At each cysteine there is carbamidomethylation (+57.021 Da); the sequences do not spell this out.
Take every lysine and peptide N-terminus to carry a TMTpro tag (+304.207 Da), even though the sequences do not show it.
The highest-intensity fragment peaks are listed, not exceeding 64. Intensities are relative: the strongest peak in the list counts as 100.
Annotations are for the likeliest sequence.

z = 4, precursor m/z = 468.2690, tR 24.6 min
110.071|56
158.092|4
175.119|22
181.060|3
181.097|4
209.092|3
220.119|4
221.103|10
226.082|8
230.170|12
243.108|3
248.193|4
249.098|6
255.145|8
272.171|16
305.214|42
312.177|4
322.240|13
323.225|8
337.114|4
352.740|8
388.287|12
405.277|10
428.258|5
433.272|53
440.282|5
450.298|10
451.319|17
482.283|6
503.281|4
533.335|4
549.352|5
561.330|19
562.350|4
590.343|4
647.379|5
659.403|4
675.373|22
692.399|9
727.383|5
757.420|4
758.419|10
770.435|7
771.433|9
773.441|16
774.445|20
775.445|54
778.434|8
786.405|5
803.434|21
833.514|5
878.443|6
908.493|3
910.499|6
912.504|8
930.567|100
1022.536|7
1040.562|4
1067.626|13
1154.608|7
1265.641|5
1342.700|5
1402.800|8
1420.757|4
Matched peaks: y1 (175.119) | y2 (272.171) | y3 2+ (352.740) | y4 (833.514) | y5 (930.567) | y6 (1067.626) | b1 (433.272) | b2 (561.330) | b3 (675.373) | b4 (803.434) | y1-NH3 (158.092) | y2-NH3 (255.145) | y9-NH3 (1420.757) | b4-NH3 (786.405) | a1 (405.277) | a2 (533.335) | a3 (647.379) | internal QN (243.108) | internal EK (562.350) | internal PEK (659.403) | imm(H) (110.071) | whole tag (305.214)
Best hit: QQNQHPEKPR
Conf.: high
Next best: none
PTMs: only the fixed ones | Chemical formula: C68[13C]14H134N22[15N]4O23 | Calculated mass: 1869.0466 Da | Precursor mass error: +0.1 ppm | Bond coverage: 9 of 9 | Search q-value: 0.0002 | Residues whose order the peaks leave open: none

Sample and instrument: Species: Mus musculus. Experimental condition: material: chondrocytes; extract: total protein (unenriched); fraction: 01. The proteins had been digested by trypsin. Mass spectrometer used: Orbitrap Fusion Lumos.